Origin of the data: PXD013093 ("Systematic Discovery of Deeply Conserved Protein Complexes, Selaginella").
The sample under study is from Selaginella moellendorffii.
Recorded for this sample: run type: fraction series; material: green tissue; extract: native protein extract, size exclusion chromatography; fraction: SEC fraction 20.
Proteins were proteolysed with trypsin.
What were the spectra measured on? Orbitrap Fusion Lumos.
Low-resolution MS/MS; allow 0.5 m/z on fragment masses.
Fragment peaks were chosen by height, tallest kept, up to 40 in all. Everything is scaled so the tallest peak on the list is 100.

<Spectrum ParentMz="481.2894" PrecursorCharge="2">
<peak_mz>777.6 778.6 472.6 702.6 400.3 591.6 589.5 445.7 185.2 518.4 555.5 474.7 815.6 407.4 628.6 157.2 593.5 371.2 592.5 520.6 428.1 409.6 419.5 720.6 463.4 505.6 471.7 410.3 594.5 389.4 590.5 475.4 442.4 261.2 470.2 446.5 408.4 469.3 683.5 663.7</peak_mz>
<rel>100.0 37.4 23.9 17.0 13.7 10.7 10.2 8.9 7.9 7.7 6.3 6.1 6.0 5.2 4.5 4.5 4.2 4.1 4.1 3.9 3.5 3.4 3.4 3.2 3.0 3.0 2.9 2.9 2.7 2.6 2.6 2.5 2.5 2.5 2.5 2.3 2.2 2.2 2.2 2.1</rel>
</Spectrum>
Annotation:
m/z 407.4: y3 +FLK
m/z 520.6: y4 +I
m/z 591.6: y5 +A
m/z 720.6: y6 +E
m/z 777.6: y7 +G
m/z 185.2: b2 +AL
m/z 442.4: b5 +GEA
m/z 555.5: b6 +I
m/z 702.6: b7 +F
m/z 815.6: b8 +L
m/z 472.6: parent-H2O^2+
m/z 592.5: y5 iso1
m/z 778.6: y7 iso1
Candidate: ALGEAIFLK (very high, 99%)
Modified residues: none
Intensity explained: 67%
Bonds covered: 7 of 8
Observed mass: 960.564 Da